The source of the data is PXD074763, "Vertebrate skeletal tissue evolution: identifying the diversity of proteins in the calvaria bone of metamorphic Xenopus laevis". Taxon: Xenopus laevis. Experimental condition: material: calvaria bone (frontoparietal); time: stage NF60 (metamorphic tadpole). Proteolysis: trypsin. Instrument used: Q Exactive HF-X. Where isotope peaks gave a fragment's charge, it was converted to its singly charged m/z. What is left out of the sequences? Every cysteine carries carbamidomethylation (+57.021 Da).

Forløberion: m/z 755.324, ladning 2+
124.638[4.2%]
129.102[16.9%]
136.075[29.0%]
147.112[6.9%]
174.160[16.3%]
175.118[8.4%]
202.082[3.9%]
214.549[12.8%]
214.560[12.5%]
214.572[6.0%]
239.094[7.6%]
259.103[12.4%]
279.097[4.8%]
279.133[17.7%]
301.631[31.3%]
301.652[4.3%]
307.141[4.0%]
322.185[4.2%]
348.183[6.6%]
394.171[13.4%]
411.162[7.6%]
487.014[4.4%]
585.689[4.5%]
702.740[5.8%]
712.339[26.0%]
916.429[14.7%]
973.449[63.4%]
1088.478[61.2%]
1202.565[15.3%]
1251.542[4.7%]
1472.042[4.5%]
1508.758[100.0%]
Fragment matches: 175.118 -> y1; 322.185 -> y2; 712.339 -> y6; 916.429 -> y8; 973.449 -> y9; 1088.478 -> y10; 1251.542 -> y11; 202.082 -> b3; 259.103 -> b4; 279.097 -> internal YD; 136.075 -> imm(Y)
Plausible peptides:
1) SGGGYDGGFGGEFFR - 99%
Modified residues: none
Elemental formula: C68H88N18O22
Calculated monoisotopic mass: 1508.6321 Da
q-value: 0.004
Protein match: Collagen type I alpha 2 L homeolog isoform X1 (col1a2.L, A0A1L8FVR5)
Organism: Xenopus laevis
Specificity: one end was not made by the enzyme
Residues whose order the peaks leave open: S1-G3, G8-F9, G10-F13